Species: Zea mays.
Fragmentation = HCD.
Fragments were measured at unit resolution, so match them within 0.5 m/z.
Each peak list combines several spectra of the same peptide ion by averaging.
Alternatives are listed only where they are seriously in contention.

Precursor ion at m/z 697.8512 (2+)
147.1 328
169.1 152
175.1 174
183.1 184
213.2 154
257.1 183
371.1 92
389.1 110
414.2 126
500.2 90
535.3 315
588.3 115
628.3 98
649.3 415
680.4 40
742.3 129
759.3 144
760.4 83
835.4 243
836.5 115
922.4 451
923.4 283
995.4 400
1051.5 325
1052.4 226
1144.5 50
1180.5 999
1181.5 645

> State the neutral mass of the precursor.
The expression (m/z − 1.00728) × 2 evaluates to 1393.688 Da.

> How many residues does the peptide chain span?
It contains 11 residues.

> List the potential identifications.
TIEESWNLFQK, 99%

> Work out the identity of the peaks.
y(1)	147.1
y(2)-H2O	257.1
y(4)	535.3
y(5)	649.3
y(6)	835.4
y(6) isotope	836.5
y(7)	922.4
y(7) isotope	923.4
y(8)	1051.5
y(8) isotope	1052.4
y(9)	1180.5
y(9) isotope	1181.5

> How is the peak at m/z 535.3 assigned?
What appears at m/z 535.3 is y(4), namely the last 4 residues (LFQK), charge 1+.

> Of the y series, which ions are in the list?
y1, y4, y5, y6, y7, y8 and y9.

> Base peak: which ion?
The ion y(9) gives the peak at m/z 1180.5; it corresponds to the last 9 residues (EESWNLFQK), charge 1+.